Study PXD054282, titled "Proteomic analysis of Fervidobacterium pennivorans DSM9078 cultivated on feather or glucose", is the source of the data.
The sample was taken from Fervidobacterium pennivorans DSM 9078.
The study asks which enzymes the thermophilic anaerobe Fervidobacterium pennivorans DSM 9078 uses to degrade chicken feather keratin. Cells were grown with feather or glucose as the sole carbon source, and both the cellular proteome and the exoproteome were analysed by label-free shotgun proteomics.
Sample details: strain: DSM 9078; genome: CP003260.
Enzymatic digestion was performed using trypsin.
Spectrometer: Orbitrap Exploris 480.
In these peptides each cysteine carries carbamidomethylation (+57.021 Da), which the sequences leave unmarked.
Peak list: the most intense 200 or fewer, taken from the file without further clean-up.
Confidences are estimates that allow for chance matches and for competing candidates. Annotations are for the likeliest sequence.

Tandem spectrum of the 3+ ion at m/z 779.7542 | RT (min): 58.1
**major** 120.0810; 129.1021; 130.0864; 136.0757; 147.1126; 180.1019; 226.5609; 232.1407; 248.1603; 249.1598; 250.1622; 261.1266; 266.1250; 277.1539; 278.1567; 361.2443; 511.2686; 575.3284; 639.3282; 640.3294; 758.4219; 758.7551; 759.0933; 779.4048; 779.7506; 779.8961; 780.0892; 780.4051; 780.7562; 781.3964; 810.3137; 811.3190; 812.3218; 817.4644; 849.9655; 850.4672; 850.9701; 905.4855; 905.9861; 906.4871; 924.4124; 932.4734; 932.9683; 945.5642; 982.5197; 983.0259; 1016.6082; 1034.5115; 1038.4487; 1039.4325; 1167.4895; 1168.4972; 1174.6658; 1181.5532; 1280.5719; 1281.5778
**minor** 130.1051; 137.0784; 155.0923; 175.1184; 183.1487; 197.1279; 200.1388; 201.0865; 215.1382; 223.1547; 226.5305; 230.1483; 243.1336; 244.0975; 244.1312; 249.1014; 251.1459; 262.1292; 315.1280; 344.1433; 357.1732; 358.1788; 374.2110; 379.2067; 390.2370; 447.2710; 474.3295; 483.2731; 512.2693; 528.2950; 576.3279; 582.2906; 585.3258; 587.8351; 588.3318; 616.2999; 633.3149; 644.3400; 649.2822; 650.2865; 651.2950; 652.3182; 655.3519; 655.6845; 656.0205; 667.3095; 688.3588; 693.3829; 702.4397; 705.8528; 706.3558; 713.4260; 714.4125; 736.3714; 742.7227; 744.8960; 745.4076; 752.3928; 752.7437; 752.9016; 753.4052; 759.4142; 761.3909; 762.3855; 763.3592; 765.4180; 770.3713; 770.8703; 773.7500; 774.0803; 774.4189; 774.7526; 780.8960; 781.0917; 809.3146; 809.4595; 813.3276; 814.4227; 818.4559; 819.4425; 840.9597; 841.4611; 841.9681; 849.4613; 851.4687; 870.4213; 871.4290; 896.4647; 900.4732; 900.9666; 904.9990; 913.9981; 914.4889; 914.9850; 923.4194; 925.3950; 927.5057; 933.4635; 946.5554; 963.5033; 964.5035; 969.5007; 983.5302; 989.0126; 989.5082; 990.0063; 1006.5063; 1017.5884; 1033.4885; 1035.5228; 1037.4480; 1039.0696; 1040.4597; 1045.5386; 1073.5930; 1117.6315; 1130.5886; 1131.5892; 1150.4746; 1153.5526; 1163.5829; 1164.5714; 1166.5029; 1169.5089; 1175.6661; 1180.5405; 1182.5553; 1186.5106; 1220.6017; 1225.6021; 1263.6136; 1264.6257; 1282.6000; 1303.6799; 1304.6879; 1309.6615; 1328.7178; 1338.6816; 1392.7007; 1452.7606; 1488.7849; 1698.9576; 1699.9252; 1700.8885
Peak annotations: 129.1021 y1-18, 850.4672 y17(2+)+i, 248.1603 y2, 849.9655 y17(2+), 780.0892 precursor(3+)+i, 147.1126 y1, 639.3282 b5, 779.7506 precursor(3+), 261.1266 b2, 905.4855 y18-17(2+), 850.9701 y17(2+)+2i, 758.7551 precursor-64(3+)+i, 905.9861 y18-17(2+)+i, 817.4644 y7, 130.0864 y1-17, 361.2443 y3, 758.4219 precursor-64(3+), 932.4734 b18(2+), 932.9683 b18(2+)+i, 511.2686 b4, 945.5642 y8, 759.0933 precursor-64(3+)+2i, 982.5197 y19(2+), 1016.6082 y9, 983.0259 y19(2+)+i, 906.4871 y18-17(2+)+2i, 640.3294 b5+i, 1174.6658 y11, 575.3284 b5-64, 379.2067 IHQ internal, 989.5082 b19(2+)+i, 230.1483 y2-18, 655.3519 y19(3+), 774.4189 precursor-18(3+)+2i, 851.4687 y17(2+)+3i, 904.9990 y18-18(2+), 374.2110 b3, 989.0126 b19(2+), 474.3295 y4, 483.2731 a4, 315.1280 GGAE internal, 990.0063 b19(2+)+2i, 933.4635 b18(2+)+2i, 587.8351 y11(2+), 655.6845 y19(3+)+i, 841.4611 y17-17(2+), 963.5033 b9, 773.7500 precursor-18(3+), 752.3928 b15-17(2+), 849.4613 b7, 1163.5829 b11, 1175.6661 y11+i, 744.8960 y15(2+), 774.0803 precursor-18(3+)+i, 1039.0696 y20(2+), 1392.7007 b14, 656.0205 y19(3+)+2i, 840.9597 y17-18(2+), 447.2710 b4-64, 588.3318 y11(2+)+i, 130.1051 y1-18+i, 736.3714 b6, 652.3182 b13-18(2+), 576.3279 b5-64+i, 1117.6315 y10, 913.9981 y18(2+), 197.1279 b2-64, 1488.7849 y15, 1220.6017 b12, 774.7526 precursor-18(3+)+3i, 964.5035 b9+i, 841.9681 y17-17(2+)+i, 1045.5386 b20(2+), 512.2693 b4+i, 702.4397 y6, 344.1433 DVE internal, 262.1292 b2+i, 582.2906 b11(2+), 983.5302 y19(2+)+2i
Sequence: IM[Oxidation]IHQPLGGAEGTAKDVEILTK - firm, 99%
Modified residues: oxidation on M2; Chemical formula: C102H173N27O33S; Mass error: -0.1 ppm; Intensity explained: 46%; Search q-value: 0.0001; Protein match: ATP-dependent Clp protease proteolytic subunit (clpP, H9UD66); Neutral mass: 2336.241 Da; Order taken from the database: I1-M2, A10-E11, V17-E18